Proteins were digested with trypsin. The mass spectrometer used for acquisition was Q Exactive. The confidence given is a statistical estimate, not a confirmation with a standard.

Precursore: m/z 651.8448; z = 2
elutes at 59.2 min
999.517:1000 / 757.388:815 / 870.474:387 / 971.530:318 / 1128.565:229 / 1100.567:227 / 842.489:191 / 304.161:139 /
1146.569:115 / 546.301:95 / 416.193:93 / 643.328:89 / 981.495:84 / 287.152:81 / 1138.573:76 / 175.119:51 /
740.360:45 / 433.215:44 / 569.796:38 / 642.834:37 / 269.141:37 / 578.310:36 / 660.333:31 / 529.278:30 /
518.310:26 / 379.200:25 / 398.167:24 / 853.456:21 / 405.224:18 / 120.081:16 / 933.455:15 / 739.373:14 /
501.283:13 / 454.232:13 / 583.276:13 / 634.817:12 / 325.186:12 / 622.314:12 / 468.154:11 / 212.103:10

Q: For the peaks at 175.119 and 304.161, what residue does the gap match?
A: The step is 129.042; glutamate (E) has residue mass 129.043 and matches it.

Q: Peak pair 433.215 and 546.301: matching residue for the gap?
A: Subtraction gives 113.086, which matches the residue mass of leucine or isoleucine (L/I) (113.084).

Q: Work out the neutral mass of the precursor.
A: 1301.675 Da; that is (m/z − 1.00728) times 2.

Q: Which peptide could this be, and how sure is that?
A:
#1 FRELPNIEER - 0.99

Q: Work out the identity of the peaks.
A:
120.081  imm F
175.119  y1
212.103  internal PN
287.152  b2-NH3
304.161  y2
325.186  internal LPN
379.200  b6^2
405.224  a3
416.193  b3-NH3
433.215  b3
518.310  a4
529.278  b4-NH3
546.301  b4
569.796  y9-NH3^2
578.310  y9^2
642.834  precursor-H2O^2
643.328  precursor-NH3^2
660.333  y5
739.373  y6-H2O
740.360  b6-NH3
757.388  b6
842.489  a7
853.456  b7-NH3
870.474  b7
971.530  a8
981.495  y8-H2O
999.517  b8
1100.567  a9
1128.565  b9
1138.573  y9-NH3

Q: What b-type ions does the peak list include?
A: b3, b4, b6, b7, b8 and b9.

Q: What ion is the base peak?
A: The ion b8 accounts for m/z 999.517: the first 8 residues (FRELPNIE), charge 1+.

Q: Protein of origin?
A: Collagen alpha-3(VI) chain (Col6a3, E9PWQ3), residues 1596 to 1605.